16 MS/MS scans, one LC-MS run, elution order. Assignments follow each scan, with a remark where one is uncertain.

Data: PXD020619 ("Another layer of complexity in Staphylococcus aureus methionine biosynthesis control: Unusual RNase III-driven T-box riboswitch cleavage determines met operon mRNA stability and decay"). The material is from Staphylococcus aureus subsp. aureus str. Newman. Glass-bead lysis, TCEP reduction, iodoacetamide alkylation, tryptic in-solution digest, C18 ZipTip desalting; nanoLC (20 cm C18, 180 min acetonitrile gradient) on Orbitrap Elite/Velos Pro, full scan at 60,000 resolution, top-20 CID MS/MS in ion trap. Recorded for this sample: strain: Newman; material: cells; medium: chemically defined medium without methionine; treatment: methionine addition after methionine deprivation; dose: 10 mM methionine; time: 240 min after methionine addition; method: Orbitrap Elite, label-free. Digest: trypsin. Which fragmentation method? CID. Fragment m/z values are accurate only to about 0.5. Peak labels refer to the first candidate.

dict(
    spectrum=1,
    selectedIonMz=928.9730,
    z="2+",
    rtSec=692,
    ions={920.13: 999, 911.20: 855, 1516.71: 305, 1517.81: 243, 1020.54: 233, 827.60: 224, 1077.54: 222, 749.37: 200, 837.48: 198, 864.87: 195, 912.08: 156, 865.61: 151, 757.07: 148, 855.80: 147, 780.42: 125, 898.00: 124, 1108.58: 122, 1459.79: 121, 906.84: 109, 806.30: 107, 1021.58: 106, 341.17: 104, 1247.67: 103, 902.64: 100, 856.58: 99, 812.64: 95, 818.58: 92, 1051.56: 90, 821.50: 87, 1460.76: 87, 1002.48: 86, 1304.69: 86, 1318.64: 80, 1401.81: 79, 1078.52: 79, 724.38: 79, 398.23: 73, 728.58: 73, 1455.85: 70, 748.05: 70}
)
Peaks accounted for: p-H2O++ 920.13; b14 1516.71; b14 13C 1517.81; y9 1020.54; b15++ 827.60; y10 1077.54; y6 749.37; b8 837.48; y14++ 757.07; b7 780.42; b11 1108.58; y7 806.30; y9 13C 1021.58; y3 341.17; y15-H2O++ 812.64; b10 1051.56; y15++ 821.50; y9-H2O 1002.48; y12 1304.69; b13 1401.81; y10 13C 1078.52; y14-H2O++ 748.05
Peptide: SKEHANIGTIGH[Carbamidomethyl]VDHGK [25%]; else [Carbamidomethyl]-SKEHANIGTIGHVDHGK [15%]; else SKEHANIGTIGHVDH[Carbamidomethyl]GK [10%]; else SKE[Carbamidomethyl]HANIGTIGHVDHGK [5%]

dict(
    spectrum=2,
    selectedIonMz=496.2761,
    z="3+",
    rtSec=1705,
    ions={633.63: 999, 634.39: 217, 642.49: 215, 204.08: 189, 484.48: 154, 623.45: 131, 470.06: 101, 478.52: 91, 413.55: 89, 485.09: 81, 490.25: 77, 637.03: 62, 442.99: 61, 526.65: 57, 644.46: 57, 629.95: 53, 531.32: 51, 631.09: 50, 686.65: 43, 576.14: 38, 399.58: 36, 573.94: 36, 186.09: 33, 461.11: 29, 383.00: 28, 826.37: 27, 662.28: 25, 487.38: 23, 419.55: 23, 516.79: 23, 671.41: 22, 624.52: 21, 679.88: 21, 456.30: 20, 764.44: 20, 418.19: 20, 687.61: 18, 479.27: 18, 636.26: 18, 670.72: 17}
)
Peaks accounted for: b11-H2O++ 633.63; b11++ 642.49; y2 204.08; y11++ 623.45; b8++ 478.52; y6 644.46; y5 531.32; y10++ 573.94; y2-H2O 186.09; y9++ 516.79; y12++ 679.88; y4 418.19
Peptide: QLVNH[Carbamidomethyl]GHILVDGK [45%]; else QLVNHGH[Carbamidomethyl]ILVDGK [30%]

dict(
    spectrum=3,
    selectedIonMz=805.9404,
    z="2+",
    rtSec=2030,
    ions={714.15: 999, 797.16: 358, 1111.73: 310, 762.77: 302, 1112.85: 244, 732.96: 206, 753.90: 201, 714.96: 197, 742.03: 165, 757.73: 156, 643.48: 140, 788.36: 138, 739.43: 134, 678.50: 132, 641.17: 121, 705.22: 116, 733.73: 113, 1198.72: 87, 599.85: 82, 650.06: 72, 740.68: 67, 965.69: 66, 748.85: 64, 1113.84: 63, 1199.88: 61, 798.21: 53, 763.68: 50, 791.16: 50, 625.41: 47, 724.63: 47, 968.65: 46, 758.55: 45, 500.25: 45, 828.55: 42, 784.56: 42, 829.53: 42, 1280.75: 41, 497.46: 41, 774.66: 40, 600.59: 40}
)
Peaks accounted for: y13++ 714.15; p-H2O++ 797.16; y10 1111.73; y10 13C 1112.85; b14++ 732.96; y14++ 757.73; y6 643.48; y13-H2O++ 705.22; y11 1198.72; y11++ 599.85; y11 13C 1199.88; y6-H2O 625.41; b9 968.65; b5 500.25; y8 828.55
Peptide: PSPMSPWGKPTLGKK [99%]
Bonds covered: 7 of 14

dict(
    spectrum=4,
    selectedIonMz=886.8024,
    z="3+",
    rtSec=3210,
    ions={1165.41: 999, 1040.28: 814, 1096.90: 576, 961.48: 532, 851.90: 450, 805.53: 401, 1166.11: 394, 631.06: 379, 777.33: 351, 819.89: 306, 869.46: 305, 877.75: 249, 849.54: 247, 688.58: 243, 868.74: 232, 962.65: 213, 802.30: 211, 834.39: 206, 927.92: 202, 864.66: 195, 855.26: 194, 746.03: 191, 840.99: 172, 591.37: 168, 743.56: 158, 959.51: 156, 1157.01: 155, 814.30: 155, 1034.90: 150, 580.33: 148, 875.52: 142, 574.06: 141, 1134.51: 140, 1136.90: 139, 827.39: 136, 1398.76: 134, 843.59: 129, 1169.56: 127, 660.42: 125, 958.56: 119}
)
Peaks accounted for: y21++ 1165.41; y19++ 1040.28; y20++ 1096.90; y10 961.48; y8 805.53; y12++ 631.06; y21+++ 777.33; y22+++ 819.89; b14++ 849.54; y13++ 688.58; y10 13C 962.65; y15++ 802.30; b16++ 927.92; y14++ 746.03; y6 591.37; b6 743.56; b18++ 1034.90; b5 580.33; y11++ 574.06; b20++ 1134.51; b12 1398.76; b21++ 1169.56; y18++ 958.56
Peptide: SNKHIYAQIIDDNK[Carbamidomethyl]GVTLAQASSK [60%]; else SNKHIYAQIIDD[Carbamidomethyl]NKGVTLAQASSK [10%]

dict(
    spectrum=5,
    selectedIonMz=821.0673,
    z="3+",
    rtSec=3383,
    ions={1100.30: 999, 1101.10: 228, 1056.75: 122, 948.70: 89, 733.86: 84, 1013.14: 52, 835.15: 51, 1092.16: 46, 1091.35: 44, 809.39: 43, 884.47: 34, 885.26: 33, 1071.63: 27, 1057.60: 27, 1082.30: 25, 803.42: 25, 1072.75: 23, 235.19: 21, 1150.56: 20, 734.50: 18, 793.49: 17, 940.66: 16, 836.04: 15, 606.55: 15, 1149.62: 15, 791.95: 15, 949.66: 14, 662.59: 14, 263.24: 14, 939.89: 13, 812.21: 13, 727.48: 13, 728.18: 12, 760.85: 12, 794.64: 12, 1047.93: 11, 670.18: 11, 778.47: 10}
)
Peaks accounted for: y18++ 1100.30; y17++ 1056.75; y15++ 948.70; y18+++ 733.86; y16++ 1013.14; y13++ 835.15; y14++ 884.47; a2 235.19
Peptide: YVSSEQVSEEEINH[Carbamidomethyl]EREVLK [15%]; else YVSSEQVSEEEINHE[Carbamidomethyl]REVLK [5%]; else YVSSEQVSEEEINHERE[Carbamidomethyl]VLK [5%]

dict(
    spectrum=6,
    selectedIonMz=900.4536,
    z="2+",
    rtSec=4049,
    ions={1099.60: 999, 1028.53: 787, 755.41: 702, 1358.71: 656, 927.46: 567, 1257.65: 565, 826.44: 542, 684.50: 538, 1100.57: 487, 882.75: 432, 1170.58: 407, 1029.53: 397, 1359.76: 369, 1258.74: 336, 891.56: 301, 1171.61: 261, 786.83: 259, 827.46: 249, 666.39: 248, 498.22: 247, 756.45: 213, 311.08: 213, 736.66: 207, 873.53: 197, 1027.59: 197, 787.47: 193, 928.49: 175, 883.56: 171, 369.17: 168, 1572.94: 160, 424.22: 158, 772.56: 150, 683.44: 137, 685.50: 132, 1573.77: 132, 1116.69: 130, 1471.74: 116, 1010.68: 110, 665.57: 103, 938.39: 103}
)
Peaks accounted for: y10 1099.60; y9 1028.53; y6 755.41; y13 1358.71; y8 927.46; y12 1257.65; y7 826.44; y5 684.50; y10 13C 1100.57; y11 1170.58; y9 13C 1029.53; y13 13C 1359.76; y12 13C 1258.74; p-H2O++ 891.56; y11 13C 1171.61; y15++ 786.83; y7 13C 827.46; y5-H2O 666.39; y4 498.22; y6 13C 756.45; b3-H2O 311.08; y14++ 736.66; b9 873.53; b11-H2O 1027.59; y8 13C 928.49; y3 369.17; y15 1572.94; b4-H2O 424.22; b8 772.56; b7-H2O 683.44; y5 13C 685.50; y15 13C 1573.77; b12 1116.69; y14 1471.74
Peptide: [Carbamidomethyl]-GITITSAATTAAWEGHR [60%]

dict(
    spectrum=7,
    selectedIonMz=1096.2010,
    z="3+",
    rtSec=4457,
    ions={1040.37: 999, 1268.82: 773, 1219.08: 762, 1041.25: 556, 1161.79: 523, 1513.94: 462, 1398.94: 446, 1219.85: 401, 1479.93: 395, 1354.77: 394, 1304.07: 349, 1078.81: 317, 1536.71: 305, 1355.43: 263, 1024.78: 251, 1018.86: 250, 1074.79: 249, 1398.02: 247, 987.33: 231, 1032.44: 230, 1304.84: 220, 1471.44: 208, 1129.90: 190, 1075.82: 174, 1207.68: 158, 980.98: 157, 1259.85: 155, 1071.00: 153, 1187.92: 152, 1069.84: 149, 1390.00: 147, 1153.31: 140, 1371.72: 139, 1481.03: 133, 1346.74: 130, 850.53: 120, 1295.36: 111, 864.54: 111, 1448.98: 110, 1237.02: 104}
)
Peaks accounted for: y19++ 1040.37; y23++ 1268.82; y22++ 1219.08; y21++ 1161.79; b28++ 1513.94; y27++ 1479.93; y25++ 1354.77; y24++ 1304.07; y28++ 1536.71; y28+++ 1024.78; y26++ 1398.02; b11 1207.68; y12 1346.74; b8 850.53; y24-H2O++ 1295.36
Peptide: SQIYSTAVDNQPSVDVHVLQ[Deamidated]GERPM[Oxidation]AADNK [55%]; else SQIYSTAVDNQPSVDVHVLQGERPM[Oxidation]AADN[Deamidated]K [20%]

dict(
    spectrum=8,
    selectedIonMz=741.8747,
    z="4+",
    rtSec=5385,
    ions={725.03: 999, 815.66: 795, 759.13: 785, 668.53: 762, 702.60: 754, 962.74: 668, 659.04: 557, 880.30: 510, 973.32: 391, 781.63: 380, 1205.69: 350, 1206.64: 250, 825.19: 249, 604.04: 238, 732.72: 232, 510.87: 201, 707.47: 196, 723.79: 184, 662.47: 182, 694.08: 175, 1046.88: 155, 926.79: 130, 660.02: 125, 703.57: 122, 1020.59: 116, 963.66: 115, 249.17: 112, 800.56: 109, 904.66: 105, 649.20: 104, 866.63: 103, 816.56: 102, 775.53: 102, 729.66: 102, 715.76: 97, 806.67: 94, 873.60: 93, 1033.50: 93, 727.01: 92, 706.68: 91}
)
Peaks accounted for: b13++ 725.03; y15++ 815.66; y14++ 759.13; b12++ 668.53; y13++ 702.60; y12++ 659.04; y16++ 880.30; y17++ 973.32; b14++ 781.63; b15++ 825.19; b11++ 604.04; b10++ 510.87; y18++ 1046.88; b10 1020.59; y17+++ 649.20; b13-H2O++ 715.76; y15-H2O++ 806.67; b16++ or b9 873.60
Peptide: GGGHLNHSLFWELLSPNSEEKGTVVEK [90%]
Bonds covered: 7 of 26

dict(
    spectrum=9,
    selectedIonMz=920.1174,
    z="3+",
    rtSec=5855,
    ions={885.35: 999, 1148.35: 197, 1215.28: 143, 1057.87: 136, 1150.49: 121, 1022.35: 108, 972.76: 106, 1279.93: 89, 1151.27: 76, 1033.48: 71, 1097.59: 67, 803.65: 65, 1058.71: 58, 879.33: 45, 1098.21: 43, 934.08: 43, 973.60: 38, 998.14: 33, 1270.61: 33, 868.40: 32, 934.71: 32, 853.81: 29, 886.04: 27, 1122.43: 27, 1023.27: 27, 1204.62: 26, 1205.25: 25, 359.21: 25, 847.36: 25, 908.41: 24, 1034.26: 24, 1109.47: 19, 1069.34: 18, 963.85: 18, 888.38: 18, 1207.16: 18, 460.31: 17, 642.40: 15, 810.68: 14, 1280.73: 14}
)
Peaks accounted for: y25-H2O+++ 885.35; y23++ 1215.28; y20++ 1057.87; y22++ or b22++ 1150.49; y19++ 1022.35; y18++ 972.76; y24++ 1279.93; y24-H2O++ 1270.61; y21++ 1122.43; y17++ 908.41; y4 460.31
Peptide: SLEEGQAVEFEVVEGDRGPQAAN[Deamidated]VVK [70%]; else SLEEGQAVEFEVVEGDRGPQ[Deamidated]AANVVK [10%]

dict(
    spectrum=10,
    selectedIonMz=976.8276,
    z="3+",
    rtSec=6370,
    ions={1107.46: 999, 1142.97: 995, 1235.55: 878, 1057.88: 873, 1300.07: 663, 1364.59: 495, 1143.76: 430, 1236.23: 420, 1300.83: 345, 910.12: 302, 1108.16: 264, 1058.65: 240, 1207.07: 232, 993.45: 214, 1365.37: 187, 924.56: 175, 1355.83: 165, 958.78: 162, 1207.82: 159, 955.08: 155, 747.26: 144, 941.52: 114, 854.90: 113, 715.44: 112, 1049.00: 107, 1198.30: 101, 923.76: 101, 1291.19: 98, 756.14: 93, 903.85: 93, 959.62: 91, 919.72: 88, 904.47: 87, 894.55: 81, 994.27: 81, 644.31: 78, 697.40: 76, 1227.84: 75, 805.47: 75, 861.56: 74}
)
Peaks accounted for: -
Peptide: not identified

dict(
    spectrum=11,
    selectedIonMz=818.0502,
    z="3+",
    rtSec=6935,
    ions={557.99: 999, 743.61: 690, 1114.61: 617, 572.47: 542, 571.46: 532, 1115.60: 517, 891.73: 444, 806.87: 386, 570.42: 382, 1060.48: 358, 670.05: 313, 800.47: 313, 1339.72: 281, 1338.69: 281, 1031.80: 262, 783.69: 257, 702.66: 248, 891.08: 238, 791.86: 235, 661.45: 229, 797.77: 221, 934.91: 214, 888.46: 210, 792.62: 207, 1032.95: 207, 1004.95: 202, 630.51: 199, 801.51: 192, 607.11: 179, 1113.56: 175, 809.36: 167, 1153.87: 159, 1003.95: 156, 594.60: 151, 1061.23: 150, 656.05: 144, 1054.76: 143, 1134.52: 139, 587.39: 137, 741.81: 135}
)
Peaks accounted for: y9++ 557.99; y9 1114.61; y9 13C 1115.60; y17++ 1060.48; b10++ 670.05; b10 13C 1339.72; b10 1338.69; b16-H2O++ 1031.80; y7 888.46; b6-NH3 809.36; b18++ 1153.87; y5 587.39
Peptide: WFNTNYHYIVPEWDN[Deamidated]VEPK [70%]

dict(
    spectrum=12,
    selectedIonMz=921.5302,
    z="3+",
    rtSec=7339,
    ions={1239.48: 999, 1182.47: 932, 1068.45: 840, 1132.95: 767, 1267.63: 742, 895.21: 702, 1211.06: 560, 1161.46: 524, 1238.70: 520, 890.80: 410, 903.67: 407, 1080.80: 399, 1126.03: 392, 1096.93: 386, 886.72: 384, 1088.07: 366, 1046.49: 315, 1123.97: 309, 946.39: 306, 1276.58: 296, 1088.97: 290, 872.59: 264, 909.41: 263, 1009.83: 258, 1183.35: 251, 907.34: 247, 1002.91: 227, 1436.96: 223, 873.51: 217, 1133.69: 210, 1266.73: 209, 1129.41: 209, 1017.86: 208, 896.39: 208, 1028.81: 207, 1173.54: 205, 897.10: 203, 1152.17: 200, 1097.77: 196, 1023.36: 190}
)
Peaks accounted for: y23++ 1182.47; y21++ 1068.45; y22++ 1132.95; y24++ 1238.70; y10 1080.80; b18++ 946.39; y8 872.59; y9 1009.83; y14 1436.96; y12 1266.73; y20++ 1017.86; b9 1028.81; y23-H2O++ 1173.54; b20-H2O++ 1023.36
Peptide: [Carbamidomethyl]-TKLVETSLVNAIGISVAHTALNLNVK [20%]; else TK[Carbamidomethyl]LVETSLVNAIGISVAHTALNLNVK [10%]

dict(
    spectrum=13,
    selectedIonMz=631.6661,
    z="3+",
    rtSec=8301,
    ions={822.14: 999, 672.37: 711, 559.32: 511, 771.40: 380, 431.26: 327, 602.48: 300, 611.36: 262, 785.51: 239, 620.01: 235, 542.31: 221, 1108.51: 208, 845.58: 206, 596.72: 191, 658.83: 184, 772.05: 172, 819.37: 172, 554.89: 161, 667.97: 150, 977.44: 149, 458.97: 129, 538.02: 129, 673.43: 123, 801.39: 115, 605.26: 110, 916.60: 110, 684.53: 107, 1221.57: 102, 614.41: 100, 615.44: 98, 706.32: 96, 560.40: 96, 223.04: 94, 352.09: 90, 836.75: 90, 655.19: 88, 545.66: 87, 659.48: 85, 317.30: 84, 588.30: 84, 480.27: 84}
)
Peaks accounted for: -
Peptide: none found

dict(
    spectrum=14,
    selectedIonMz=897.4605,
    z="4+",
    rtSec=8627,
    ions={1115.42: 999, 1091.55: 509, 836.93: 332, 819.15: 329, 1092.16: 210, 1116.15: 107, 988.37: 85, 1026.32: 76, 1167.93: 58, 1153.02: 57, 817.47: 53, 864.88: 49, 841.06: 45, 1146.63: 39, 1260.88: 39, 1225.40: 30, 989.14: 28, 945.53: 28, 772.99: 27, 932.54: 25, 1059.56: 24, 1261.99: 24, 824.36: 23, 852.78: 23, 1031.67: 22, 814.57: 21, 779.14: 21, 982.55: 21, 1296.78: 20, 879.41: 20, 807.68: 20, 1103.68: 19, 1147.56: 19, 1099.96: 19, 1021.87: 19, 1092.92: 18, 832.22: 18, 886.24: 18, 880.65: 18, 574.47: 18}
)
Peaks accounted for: y30+++ or b20-H2O++ 1091.55; y27+++ 988.37; y21++ 1167.93; y8 817.47; y11 1146.63; y23++ 1260.88; y22++ 1225.40; y9 932.54; y10 1031.67; y11 13C 1147.56
Peptide: MIAPVLEELAADYEGK[Carbamidomethyl]ADILKLDVDENPSTAAK [25%]; else [Carbamidomethyl]-MIAPVLEELAADYEGKADILKLDVDENPSTAAK [10%]; else MIAPVLEELAADYEGKADILK[Carbamidomethyl]LDVDENPSTAAK [10%]; else MIAPVLEELAADYE[Carbamidomethyl]GKADILKLDVDENPSTAAK [5%]

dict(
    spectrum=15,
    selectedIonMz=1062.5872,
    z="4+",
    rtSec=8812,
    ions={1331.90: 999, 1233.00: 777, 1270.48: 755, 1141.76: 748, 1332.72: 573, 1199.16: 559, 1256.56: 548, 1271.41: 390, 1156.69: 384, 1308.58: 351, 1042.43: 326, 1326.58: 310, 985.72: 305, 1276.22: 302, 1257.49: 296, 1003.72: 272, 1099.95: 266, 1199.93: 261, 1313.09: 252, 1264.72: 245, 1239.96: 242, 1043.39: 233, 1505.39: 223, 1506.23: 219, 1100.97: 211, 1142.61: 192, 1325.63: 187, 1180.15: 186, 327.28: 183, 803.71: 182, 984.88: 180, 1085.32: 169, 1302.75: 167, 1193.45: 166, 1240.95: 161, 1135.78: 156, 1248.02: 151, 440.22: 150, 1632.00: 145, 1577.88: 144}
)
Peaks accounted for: y30+++ 1141.76; y22++ 1256.56; y27+++ 1003.72; y19++ 1099.95; y23++ 1313.09; y30-H2O+++ 1135.78
Peptide: VVAILTGNGLK[Carboxymethyl]DPDTAISLLDNPIKPLPNDKDSIIDYIK [30%]

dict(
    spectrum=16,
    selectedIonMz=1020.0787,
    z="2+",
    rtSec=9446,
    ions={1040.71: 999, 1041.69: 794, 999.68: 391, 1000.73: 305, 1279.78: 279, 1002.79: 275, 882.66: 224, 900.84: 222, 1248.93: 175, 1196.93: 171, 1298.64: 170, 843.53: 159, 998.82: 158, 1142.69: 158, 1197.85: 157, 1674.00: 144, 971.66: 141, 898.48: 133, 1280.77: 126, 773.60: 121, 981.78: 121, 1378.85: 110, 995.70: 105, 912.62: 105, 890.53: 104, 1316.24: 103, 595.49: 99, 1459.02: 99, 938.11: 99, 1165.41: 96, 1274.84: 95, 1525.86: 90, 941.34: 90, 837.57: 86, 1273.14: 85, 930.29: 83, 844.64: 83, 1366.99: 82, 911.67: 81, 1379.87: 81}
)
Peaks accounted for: y10 1040.71; y10 13C 1041.69; b9 999.68; b9 13C 1000.73; b8-H2O 882.66; y12 1196.93; b7 843.53; y12 13C 1197.85; a9 971.66; y7 773.60; b5 595.49; b7 13C 844.64
Peptide: [Delta:H(2)C(2)]-VILQDFTGVPAVVDLASLR [40%]